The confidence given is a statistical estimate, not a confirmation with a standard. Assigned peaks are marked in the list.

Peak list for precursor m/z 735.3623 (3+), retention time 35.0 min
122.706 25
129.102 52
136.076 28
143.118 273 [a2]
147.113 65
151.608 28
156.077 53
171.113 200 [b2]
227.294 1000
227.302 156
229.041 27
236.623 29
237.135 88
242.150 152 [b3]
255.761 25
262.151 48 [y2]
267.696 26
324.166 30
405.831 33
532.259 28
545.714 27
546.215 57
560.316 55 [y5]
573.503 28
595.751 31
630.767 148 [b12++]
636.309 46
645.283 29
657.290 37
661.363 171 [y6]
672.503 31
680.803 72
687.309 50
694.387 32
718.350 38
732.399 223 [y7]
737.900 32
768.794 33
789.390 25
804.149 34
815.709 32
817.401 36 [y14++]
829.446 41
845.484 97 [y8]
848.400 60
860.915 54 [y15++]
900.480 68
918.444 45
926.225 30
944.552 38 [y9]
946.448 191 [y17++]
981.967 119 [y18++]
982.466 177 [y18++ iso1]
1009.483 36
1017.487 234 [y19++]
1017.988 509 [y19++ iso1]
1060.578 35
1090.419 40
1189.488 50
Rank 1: AVAAGNSC[Carbamidomethyl]RQ[Deamidated]EDVIATANLSR
Est. probability: 0.90
PTMs: carbamidomethylation on C8 and deamidation on Q10 | Chemical formula: C88H150N30O34S | Theoretical neutral mass: 2203.0651 Da | Precursor mass error: -0.0 ppm | Explained intensity: 50% | Bonds covered: 11 of 20 | Order taken from the database: A1-V2, G5-N6, C8-D12, A17-L19, S20-R21

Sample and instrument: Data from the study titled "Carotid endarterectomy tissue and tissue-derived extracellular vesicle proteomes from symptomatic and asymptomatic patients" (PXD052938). Sample origin: Homo sapiens. Carotid endarterectomy specimens from symptomatic and asymptomatic patients were dissected into the maximally diseased plaque zone and adjacent marginal zones. Extracellular vesicles were isolated from each region and profiled by label-free proteomics alongside a subset of intact tissues. The aim is to see how the plaque vesicle proteome differs by symptom status and tissue region. Protease used: trypsin. Instrument: Orbitrap Exploris 480; fragmentation: HCD.